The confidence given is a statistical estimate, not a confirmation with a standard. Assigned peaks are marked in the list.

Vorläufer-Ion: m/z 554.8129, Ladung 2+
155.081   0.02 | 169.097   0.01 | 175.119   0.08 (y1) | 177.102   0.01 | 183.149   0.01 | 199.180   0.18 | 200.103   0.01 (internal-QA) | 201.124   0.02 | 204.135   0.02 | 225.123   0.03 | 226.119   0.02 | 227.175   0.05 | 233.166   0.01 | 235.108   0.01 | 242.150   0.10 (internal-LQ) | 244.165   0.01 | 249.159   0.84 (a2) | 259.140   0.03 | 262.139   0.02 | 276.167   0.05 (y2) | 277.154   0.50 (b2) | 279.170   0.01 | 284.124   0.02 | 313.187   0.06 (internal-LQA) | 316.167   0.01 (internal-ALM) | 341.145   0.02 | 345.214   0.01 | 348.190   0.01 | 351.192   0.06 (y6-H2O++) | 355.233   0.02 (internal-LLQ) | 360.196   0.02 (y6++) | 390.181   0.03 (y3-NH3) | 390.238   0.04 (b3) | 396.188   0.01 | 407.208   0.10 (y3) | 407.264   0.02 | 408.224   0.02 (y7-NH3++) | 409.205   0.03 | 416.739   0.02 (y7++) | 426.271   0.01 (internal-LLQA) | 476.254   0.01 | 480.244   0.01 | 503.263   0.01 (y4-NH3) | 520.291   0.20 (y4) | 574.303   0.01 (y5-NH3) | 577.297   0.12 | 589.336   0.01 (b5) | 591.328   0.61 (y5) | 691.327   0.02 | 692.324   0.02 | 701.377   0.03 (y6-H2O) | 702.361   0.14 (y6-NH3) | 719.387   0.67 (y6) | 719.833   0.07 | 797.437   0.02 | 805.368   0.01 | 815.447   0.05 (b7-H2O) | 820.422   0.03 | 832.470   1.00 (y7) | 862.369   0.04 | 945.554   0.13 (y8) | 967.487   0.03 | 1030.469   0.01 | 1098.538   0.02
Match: YLLQALMTR - 0.99
Mods: none
Monoisotopic mass: 1107.6111 Da
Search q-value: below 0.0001
From protein: NADH dehydrogenase I chain G (nuoG, O66748)
Species: Aquifex aeolicus
Precursor neutral mass: 1107.611 Da
Order taken from the database: none
Likely co-fragmented peptide: LIGPADMFKDPAFDK/3 at m/z 555.62, with b2 227.175, y2 262.139, y3 409.205, y4 480.244, y5 577.297, y6 692.324, y7 820.422, y8 967.487

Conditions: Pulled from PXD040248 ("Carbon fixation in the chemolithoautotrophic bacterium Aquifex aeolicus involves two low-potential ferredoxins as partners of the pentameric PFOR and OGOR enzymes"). The material is from Aquifex aeolicus. The sample: strain: VF5; material: cells; medium: SME mineral medium with thiosulfate under H2/CO2; time: late exponential phase; extract: total protein extract (5% SDS), S-Trap digestion. Enzyme: trypsin. Spectra were recorded on Q Exactive using HCD fragmentation.